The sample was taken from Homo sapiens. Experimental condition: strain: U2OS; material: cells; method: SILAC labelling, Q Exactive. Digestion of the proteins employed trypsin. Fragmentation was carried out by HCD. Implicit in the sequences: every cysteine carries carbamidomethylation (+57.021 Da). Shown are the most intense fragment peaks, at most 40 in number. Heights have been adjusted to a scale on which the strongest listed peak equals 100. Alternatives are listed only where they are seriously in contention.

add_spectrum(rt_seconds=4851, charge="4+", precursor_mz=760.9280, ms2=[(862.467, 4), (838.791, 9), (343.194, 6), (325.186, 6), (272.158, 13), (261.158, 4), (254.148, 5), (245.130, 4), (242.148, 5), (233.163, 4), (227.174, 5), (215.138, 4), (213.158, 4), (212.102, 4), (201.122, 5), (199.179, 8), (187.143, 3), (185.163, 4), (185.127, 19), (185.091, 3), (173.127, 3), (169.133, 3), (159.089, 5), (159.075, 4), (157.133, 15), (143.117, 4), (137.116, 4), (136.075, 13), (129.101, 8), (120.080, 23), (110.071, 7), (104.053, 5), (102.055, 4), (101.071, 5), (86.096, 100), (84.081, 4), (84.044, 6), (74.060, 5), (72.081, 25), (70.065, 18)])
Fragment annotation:
70.065 → immonium P
74.060 → immonium T
84.044 → immonium E-H2O
84.081 → immonium K-NH3
86.096 → immonium L/I
101.071 → immonium Q
102.055 → immonium E
110.071 → immonium H
120.080 → immonium F
136.075 → immonium Y
157.133 → a2
159.075 → internal-AS
173.127 → internal-SI-CO
185.091 → internal-PS
185.127 → b2
199.179 → internal-IL-CO
201.122 → internal-SI
227.174 → internal-IL
233.163 → internal-LF-CO
242.148 → internal-LQ
254.148 → b3-H2O
261.158 → internal-LF
272.158 → b3
325.186 → b4-H2O
343.194 → b4
838.791 → y22 3+
862.467 → y23 3+
Assignment: LASALAPSIYEHEDIKKGILLQLFGGTR 0.60 / another sequence or form 0.40
Neutral mass: 3039.683 Da